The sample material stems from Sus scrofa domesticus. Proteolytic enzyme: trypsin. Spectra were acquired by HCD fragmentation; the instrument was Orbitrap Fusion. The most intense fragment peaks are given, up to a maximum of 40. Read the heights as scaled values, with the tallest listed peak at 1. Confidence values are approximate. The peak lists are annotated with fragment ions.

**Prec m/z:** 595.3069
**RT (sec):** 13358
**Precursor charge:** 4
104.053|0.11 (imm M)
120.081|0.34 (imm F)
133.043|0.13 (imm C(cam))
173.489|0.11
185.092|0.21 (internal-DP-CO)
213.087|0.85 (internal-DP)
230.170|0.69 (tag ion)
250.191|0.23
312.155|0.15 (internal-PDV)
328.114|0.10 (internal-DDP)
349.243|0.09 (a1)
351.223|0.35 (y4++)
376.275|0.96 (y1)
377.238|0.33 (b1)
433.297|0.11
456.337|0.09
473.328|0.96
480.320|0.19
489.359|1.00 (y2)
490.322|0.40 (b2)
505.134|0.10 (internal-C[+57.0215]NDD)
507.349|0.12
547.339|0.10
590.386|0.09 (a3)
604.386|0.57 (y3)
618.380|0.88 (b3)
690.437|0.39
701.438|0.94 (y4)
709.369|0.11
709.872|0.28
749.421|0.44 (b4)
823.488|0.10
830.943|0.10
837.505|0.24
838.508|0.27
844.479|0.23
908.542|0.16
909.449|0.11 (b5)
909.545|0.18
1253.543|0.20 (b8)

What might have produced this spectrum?
[+229.1629]-FLQMC[+57.0215]NDDPDVLPDLK[+229.1629]
Estimated probability: 0.99